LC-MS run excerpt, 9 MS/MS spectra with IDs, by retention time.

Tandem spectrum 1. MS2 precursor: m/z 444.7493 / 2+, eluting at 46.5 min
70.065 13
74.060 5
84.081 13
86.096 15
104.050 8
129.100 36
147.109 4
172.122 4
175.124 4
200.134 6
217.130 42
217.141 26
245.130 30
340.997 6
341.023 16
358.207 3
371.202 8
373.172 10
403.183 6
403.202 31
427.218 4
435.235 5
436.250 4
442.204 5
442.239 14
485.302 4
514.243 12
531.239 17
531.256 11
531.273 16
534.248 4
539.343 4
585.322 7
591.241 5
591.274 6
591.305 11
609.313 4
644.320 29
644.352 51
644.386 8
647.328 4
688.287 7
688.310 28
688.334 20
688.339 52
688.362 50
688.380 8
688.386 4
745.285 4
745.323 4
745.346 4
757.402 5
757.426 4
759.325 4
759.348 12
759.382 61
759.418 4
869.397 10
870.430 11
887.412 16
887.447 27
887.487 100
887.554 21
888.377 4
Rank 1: MILQIDR (prob. 0.85)
Fragment matches: {"175.124": "y1", "531.273": "y4", "644.386": "y5", "757.426": "y6", "245.130": "b2", "358.207": "b3", "514.243": "y4-NH3", "217.141": "a2", "436.250": "precursor-NH3++", "86.096": "imm. L/I", "104.050": "imm. M"}

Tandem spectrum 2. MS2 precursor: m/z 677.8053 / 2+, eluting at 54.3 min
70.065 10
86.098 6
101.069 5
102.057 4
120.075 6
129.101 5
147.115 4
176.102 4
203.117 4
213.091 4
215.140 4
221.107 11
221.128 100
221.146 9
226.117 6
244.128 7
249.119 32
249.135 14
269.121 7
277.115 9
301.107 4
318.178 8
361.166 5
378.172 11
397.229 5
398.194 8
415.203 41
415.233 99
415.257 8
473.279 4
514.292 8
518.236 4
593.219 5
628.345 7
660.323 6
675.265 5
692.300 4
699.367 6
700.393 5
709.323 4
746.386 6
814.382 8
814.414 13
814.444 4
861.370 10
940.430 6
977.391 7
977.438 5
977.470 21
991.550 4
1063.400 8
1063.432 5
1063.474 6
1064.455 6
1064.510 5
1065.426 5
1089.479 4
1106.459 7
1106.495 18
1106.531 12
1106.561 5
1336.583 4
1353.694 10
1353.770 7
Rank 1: TFEYDANVPGNK (prob. 0.99)
Fragment matches: {"147.115": "y1", "318.178": "y3", "415.233": "y4", "514.292": "y5", "628.345": "y6", "699.367": "y7", "814.414": "y8", "977.470": "y9", "1106.495": "y10", "249.119": "b2", "378.172": "b3", "940.430": "b8", "129.101": "y1-H2O", "244.128": "y2-NH3", "398.194": "y4-NH3", "1089.479": "y10-NH3", "221.128": "a2", "269.121": "internal-PGN", "277.115": "internal-FE", "70.065": "imm. P", "102.057": "imm. E"}

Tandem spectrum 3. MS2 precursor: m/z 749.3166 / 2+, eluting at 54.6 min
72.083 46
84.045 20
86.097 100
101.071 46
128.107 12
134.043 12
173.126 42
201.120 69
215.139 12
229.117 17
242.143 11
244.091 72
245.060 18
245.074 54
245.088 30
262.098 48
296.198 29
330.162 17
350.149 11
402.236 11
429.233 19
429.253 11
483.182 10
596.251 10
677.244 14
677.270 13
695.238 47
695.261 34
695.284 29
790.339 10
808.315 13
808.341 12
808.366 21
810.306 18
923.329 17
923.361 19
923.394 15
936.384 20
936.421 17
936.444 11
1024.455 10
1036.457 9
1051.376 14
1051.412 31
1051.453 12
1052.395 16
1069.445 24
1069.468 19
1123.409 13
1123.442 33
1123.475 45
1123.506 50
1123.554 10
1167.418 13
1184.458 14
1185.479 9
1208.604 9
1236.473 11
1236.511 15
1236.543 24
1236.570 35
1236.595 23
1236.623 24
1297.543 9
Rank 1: VTIDPDHTEDLQD (prob. 0.99)
Fragment matches: {"134.043": "y1", "262.098": "y2", "1069.445": "y9", "1184.458": "y10", "1297.543": "y11", "201.120": "b2", "429.233": "b4", "1123.475": "b10", "1236.570": "b11", "244.091": "y2-H2O", "245.074": "y2-NH3", "1051.453": "y9-H2O", "1052.395": "y9-NH3", "1167.418": "y10-NH3", "296.198": "b3-H2O", "173.126": "a2", "215.139": "internal-TI", "229.117": "internal-ID", "242.143": "internal-LQ", "330.162": "internal-TID", "483.182": "internal-DHTE", "695.261": "internal-PDHTED", "72.083": "imm. V", "84.045": "imm. E-H2O", "86.097": "imm. L/I", "101.071": "imm. Q", "1185.479": "y10 isotope"}

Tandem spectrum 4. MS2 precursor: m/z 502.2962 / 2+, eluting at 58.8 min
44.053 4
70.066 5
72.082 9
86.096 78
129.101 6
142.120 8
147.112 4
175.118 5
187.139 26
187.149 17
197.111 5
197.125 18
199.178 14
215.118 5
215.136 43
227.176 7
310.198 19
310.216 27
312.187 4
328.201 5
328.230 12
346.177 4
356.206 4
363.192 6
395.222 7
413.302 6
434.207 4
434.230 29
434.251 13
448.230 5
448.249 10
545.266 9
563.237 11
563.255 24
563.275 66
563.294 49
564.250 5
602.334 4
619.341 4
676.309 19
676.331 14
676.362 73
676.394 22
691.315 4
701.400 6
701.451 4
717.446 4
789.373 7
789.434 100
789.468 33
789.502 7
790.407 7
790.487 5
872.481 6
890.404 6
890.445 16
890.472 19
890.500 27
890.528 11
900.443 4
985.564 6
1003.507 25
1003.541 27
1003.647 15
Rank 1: ITLIEASTR (prob. 0.99)
Fragment matches: {"175.118": "y1", "363.192": "y3", "434.230": "y4", "563.275": "y5", "676.362": "y6", "789.434": "y7", "395.222": "y7++", "890.500": "y8", "215.136": "b2", "328.230": "b3", "346.177": "y3-NH3", "545.266": "y5-H2O", "872.481": "y8-H2O", "197.125": "b2-H2O", "310.216": "b3-H2O", "187.149": "a2", "199.178": "internal-LI-CO", "227.176": "internal-LI", "86.096": "imm. L/I"}

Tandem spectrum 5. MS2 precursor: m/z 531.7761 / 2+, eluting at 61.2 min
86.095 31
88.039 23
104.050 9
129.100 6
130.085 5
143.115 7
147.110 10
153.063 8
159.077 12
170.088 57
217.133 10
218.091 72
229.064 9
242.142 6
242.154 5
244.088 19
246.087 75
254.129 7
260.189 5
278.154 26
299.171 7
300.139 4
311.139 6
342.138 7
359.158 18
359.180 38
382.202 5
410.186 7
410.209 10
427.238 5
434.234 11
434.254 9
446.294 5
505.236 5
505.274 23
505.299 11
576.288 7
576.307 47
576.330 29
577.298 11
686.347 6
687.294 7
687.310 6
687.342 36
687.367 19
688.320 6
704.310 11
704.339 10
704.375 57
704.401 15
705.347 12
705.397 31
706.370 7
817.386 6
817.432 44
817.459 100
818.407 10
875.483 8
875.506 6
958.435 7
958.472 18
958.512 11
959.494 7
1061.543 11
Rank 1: NMLQAAGVMK (prob. 0.99)
Fragment matches: {"147.110": "y1", "278.154": "y2", "434.234": "y4", "505.274": "y5", "576.307": "y6", "704.375": "y7", "817.459": "y8", "246.087": "b2", "359.180": "b3", "686.347": "b7", "129.100": "y1-H2O", "130.085": "y1-NH3", "687.342": "y7-NH3", "229.064": "b2-NH3", "342.138": "b3-NH3", "218.091": "a2", "299.171": "internal-AAGV", "86.095": "imm. L/I", "104.050": "imm. M"}

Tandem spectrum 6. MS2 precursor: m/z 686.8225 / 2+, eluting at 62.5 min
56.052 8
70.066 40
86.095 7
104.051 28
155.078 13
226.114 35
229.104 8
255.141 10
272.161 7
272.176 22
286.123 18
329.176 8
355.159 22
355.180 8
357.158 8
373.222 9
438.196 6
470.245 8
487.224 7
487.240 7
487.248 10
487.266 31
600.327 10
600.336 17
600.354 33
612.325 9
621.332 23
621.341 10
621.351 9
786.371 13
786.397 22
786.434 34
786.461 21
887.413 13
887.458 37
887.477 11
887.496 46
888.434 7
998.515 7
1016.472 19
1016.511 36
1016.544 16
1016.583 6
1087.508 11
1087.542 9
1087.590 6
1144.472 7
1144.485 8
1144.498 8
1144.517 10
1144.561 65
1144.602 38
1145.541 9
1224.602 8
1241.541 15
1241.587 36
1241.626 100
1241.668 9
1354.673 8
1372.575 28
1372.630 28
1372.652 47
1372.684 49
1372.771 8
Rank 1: MPGAETWINTPR (prob. 0.99)
Fragment matches: {"272.176": "y2", "373.222": "y3", "487.266": "y4", "600.354": "y5", "786.434": "y6", "887.477": "y7", "1016.511": "y8", "1087.542": "y9", "1144.561": "y10", "1241.626": "y11", "621.332": "y11++", "229.104": "b2", "286.123": "b3", "357.158": "b4", "255.141": "y2-NH3", "470.245": "y4-NH3", "998.515": "y8-H2O", "1224.602": "y11-NH3", "612.325": "y11-H2O++", "1372.684": "precursor", "355.159": "internal-PGAE", "70.066": "imm. P", "86.095": "imm. L/I", "104.051": "imm. M"}

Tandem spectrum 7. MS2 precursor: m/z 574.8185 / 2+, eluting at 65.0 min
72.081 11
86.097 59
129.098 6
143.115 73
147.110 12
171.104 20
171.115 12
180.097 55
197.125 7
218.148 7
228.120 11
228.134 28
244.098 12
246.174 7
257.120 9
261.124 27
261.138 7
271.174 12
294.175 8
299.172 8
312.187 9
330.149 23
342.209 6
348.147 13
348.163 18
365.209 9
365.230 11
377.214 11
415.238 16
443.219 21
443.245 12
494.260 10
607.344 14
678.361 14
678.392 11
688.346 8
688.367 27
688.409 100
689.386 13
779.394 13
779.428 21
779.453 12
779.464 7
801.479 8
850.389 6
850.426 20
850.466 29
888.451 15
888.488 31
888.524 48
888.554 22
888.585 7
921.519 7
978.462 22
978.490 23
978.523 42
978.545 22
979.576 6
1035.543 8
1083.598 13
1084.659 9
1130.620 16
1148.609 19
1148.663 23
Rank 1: GIGAATALEFAK (prob. 0.99)
Fragment matches: {"147.110": "y1", "218.148": "y2", "365.209": "y3", "494.260": "y4", "607.344": "y5", "678.392": "y6", "779.428": "y7", "850.466": "y8", "921.519": "y9", "978.523": "y10", "171.115": "b2", "228.134": "b3", "299.172": "b4", "143.115": "a2", "271.174": "a4", "86.097": "imm. L/I"}

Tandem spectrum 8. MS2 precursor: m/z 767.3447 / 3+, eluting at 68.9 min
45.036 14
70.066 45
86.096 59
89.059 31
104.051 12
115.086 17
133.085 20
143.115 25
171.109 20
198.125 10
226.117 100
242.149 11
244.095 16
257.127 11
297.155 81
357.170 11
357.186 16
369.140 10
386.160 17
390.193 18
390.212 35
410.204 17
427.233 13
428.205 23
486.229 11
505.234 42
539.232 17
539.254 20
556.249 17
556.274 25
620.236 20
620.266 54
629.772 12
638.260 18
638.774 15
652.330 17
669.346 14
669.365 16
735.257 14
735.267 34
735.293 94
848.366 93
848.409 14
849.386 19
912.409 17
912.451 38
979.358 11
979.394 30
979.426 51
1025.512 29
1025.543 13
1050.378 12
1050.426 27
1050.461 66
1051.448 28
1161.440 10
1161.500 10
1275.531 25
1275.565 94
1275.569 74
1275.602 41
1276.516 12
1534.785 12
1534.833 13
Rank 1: AVANAEIQDIPQAMLDDDTNR (prob. 0.99)
Fragment matches: {"390.212": "y3", "505.234": "y4", "620.266": "y5", "735.293": "y6", "848.366": "y7", "979.426": "y8", "1050.461": "y9", "1275.565": "y11", "171.109": "b2", "242.149": "b3", "427.233": "b5", "556.274": "b6", "669.365": "b7", "912.451": "b9", "1025.512": "b10", "1161.500": "y10-NH3", "629.772": "y11-NH3++", "410.204": "b5-NH3", "539.254": "b6-NH3", "652.330": "b7-NH3", "143.115": "a2", "198.125": "internal-PQ-CO", "226.117": "internal-PQ", "244.095": "internal-QD", "257.127": "internal-ANA", "297.155": "internal-PQA", "428.205": "internal-PQAM", "70.066": "imm. P", "86.096": "imm. L/I", "104.051": "imm. M", "1051.448": "y9 isotope"}

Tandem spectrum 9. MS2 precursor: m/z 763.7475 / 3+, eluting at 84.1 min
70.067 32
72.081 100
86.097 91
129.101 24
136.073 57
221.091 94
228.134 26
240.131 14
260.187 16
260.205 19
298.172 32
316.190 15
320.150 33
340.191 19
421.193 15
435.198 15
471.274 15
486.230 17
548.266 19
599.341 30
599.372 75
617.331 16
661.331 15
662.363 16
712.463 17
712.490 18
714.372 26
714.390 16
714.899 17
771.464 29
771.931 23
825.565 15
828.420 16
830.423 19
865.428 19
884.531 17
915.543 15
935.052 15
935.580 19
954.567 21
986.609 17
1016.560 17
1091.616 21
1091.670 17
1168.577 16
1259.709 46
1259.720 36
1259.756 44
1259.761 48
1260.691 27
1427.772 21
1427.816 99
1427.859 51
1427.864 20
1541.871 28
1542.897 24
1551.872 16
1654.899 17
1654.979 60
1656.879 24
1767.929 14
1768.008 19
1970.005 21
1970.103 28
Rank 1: YGVTTLLNPAPAHEILPELLK (prob. 0.99)
Fragment matches: {"260.205": "y2", "599.372": "y5", "712.463": "y6", "825.565": "y7", "954.567": "y8", "1091.670": "y9", "1259.720": "y11", "1427.816": "y13", "714.390": "y13++", "1541.871": "y14", "771.464": "y14++", "1654.979": "y15", "1768.008": "y16", "884.531": "y16++", "935.052": "y17++", "1970.103": "y18", "221.091": "b2", "320.150": "b3", "421.193": "b4", "129.101": "y1-H2O", "617.331": "b6-H2O", "228.134": "internal-LN", "240.131": "internal-APA", "298.172": "internal-TTL-H2O", "316.190": "internal-TTL", "435.198": "internal-PAHE", "70.067": "imm. P", "72.081": "imm. V", "86.097": "imm. L/I", "136.073": "imm. Y", "714.899": "y13++ isotope", "1542.897": "y14 isotope"}

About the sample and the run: Cells removed by repeated centrifugation and 0.45 µm filtration; vesicles pelleted by ultracentrifugation. Pellets lysed by pressure in n-propanol/ammonium bicarbonate; pressure-cycling trypsin digestion; C18 nano-LC 180 min gradient, TripleTOF 5600 data-dependent MS/MS. Experimental condition: organism: Lactobacillus reuteri; strain: ATCC 23272; material: cell pellet; time: 60 h growth; medium: MRS broth, anaerobic. Peptides were generated by digestion with trypsin. Analysis was carried out on TripleTOF 5600.